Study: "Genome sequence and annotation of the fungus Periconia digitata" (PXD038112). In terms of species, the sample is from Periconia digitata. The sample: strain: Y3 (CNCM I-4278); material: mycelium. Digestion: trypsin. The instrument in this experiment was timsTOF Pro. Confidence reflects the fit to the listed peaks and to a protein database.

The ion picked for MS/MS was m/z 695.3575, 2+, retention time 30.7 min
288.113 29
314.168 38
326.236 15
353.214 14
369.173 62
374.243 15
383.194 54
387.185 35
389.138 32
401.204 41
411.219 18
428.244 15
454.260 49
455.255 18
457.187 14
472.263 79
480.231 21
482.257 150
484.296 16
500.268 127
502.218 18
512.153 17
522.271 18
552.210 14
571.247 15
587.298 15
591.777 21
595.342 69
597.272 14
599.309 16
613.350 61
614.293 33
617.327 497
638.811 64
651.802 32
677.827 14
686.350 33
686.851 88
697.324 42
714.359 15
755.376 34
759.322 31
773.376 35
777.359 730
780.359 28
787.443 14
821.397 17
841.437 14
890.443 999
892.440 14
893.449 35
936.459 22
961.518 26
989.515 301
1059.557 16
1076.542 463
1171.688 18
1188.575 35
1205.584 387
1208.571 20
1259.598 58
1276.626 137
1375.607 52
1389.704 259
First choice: IAESVLC(+57.02)PMLEK (confidence 99%)
Chemical formula: C60H104N14O19S2
Monoisotopic mass: 1388.7044 Da
Error: -2.8 ppm
Bonds covered: 7 of 11
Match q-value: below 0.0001
Protein match: TATA-binding protein interacting (TIP20) domain-containing protein (PDIGIT_LOCUS14355, A0A9W4UUV6)
Assigned peaks:
314.168 b3
383.194 b4-H2O
387.185 int. AESV
401.204 b4
482.257 b5-H2O
500.268 b5
595.342 b6-H2O
599.309 y5-H2O
613.350 b6
617.327 y5
638.811 y11 2+
686.350 precursor-H2O 2+
686.851 precursor-NH3 2+
755.376 b7-H2O
773.376 b7
777.359 y6
890.443 y7
989.515 y8
1076.542 y9
1188.575 y10-NH3
1205.584 y10
1259.598 y11-NH3
1276.626 y11
1389.704 precursor